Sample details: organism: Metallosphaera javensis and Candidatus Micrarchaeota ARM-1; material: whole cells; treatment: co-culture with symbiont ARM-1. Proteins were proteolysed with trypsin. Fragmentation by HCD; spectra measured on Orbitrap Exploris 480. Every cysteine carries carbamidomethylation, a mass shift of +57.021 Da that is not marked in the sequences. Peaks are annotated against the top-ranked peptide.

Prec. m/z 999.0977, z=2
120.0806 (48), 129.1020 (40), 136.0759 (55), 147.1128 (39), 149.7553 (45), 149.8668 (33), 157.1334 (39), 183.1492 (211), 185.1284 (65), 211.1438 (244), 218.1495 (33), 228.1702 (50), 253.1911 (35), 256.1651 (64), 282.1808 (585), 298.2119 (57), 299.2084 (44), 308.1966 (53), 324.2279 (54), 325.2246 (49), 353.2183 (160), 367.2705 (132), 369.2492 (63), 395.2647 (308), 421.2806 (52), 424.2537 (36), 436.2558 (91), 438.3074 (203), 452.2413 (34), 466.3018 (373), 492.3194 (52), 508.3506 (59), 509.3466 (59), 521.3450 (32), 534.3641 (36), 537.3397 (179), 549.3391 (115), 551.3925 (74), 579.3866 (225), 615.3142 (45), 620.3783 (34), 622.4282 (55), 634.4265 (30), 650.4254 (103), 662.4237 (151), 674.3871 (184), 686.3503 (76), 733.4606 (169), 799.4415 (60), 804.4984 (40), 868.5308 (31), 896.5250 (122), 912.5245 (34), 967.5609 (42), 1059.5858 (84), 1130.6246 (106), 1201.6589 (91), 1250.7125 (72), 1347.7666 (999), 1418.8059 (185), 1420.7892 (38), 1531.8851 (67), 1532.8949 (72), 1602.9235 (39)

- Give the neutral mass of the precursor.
  In daltons, 1996.181, from (m/z − 1.00728) × 2.

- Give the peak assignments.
  y12+ = 1347.7666 | b3+ = 282.1808 | b5+ = 466.3018 | b4+ = 395.2647 | internal PL = 211.1438 | b6+ = 579.3866 | internal PL-CO = 183.1492 | a5+ = 438.3074 | y13+ = 1418.8059 | y12++ = 674.3871 | internal APLA = 353.2183 | internal PPLQLI = 662.4237 | a4+ = 367.2705 | internal PPLQL = 549.3391 | b7+ = 650.4254 | internal PPLQ = 436.2558 | y6+ = 686.3503 | a6+ = 551.3925 | y11+ = 1250.7125 | y14+ isotope = 1532.8949 | y14+ = 1531.8851 | b2+ = 185.1284 | internal ALA = 256.1651 | internal LALA = 369.2492 | y7+ = 799.4415 | internal LAL = 298.2119 | Y immonium = 136.0759 | a7+ = 622.4282 | internal PPL = 308.1966 | y5+ = 615.3142 | y1-H2O+ = 129.1020 | a2+ = 157.1334 | y15+ = 1602.9235 | y1+ = 147.1128 | y8+ = 912.5245 | y2+ = 218.1495

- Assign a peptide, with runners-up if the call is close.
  {"LAPLALAPPLQLIAYYAAK": "very high, 99%"}